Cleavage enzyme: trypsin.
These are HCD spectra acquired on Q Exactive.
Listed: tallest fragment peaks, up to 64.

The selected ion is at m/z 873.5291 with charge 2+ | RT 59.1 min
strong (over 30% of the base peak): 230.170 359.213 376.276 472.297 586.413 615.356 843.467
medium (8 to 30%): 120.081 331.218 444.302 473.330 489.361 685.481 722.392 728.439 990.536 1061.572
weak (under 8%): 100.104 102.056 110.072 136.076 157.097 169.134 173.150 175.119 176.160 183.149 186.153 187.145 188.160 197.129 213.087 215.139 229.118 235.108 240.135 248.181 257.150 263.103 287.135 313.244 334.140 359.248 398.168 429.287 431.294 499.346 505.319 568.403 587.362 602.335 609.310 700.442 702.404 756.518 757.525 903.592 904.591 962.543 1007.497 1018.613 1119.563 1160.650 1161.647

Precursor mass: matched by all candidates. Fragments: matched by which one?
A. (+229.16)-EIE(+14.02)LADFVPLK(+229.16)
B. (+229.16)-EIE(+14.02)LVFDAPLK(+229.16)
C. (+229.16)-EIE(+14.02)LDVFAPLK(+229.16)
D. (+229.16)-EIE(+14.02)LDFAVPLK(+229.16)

The answer is D, (+229.16)-EIE(+14.02)LDFAVPLK(+229.16). Matched b and y ions per candidate: 11 for A, 9 for B, 11 for C and 15 for D.

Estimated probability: 90%
Peaks accounted for: 376.28 (y1), 489.36 (y2), 586.41 (y3), 685.48 (y4), 756.52 (y5), 903.59 (y6), 1018.61 (y7), 359.21 (b1), 472.30 (b2), 615.36 (b3), 728.44 (b4), 843.47 (b5), 990.54 (b6), 1061.57 (b7), 1160.65 (b8), 359.25 (y1-NH3), 568.40 (y3-H2O), 331.22 (a1), 444.30 (a2), 587.36 (a3), 700.44 (a4), 962.54 (a6), 169.13 (VP-CO internal), 197.13 (VP internal), 229.12 (LD internal), 235.11 (DF-CO internal), 257.15 (IE(+14.02) internal), 263.10 (DF internal), 334.14 (DFA internal), 102.06 (imm(E)), 120.08 (imm(F)), 230.17 (tag ion), 1161.65 (b8 isotope)